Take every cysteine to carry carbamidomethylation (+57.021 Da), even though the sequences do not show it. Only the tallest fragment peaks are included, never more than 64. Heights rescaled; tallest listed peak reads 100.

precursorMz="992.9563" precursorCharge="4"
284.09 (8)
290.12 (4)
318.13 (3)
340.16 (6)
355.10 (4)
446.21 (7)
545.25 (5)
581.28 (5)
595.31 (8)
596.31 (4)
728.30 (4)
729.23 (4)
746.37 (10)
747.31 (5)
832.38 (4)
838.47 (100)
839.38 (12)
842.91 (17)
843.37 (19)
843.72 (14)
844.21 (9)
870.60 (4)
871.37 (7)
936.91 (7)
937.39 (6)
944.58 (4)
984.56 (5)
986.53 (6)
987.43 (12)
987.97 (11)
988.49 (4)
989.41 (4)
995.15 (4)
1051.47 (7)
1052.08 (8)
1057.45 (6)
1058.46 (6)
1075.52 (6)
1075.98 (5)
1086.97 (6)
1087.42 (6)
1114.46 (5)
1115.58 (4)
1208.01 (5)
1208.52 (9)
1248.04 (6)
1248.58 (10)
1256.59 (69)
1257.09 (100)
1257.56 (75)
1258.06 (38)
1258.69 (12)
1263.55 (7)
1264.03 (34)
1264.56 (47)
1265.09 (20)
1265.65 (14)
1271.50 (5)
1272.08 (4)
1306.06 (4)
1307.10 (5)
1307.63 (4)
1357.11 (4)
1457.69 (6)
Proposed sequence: WMQVSNPE(+14.02)AGE(+14.02)TVPGGQAQTGASTESGRQEWSSTHPR [0.85]
Theoretical neutral mass: 3967.8144 Da | Mass error: -4.6 ppm | Share of listed intensity explained: 43% | Cleavages seen: 16 of 36 | Protein's organism: Homo sapiens | Observed mass: 3967.796 Da
Identified fragments: 290.12 (a_2), 318.13 (b_2), 446.21 (b_3), 545.25 (b_4), 728.30 (b_6-H2O), 746.37 (b_6), 747.31 (b_6 13C), 838.47 (y_24+++), 843.37 (b_7), 870.60 (y_7), 936.91 (y_17++), 986.53 (b_8), 987.43 (y_18++), 1051.47 (y_19++), 1057.45 (b_9), 1086.97 (y_20++), 1114.46 (b_10), 1115.58 (b_10 13C), 1208.52 (y_23++), 1256.59 (y_24++), 1257.56 (b_11), 1457.69 (b_13)

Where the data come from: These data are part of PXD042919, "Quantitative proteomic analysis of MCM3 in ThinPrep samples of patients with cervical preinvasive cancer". The sample was taken from Homo sapiens. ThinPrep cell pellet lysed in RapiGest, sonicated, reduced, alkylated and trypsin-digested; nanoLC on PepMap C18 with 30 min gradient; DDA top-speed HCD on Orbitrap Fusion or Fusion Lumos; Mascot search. Sample details: material: cervical cytology cells (ThinPrep liquid-based sample); method: Orbitrap Fusion, DDA. Protein digestion was performed with trypsin. Expect fragment mass errors of up to 0.5 m/z.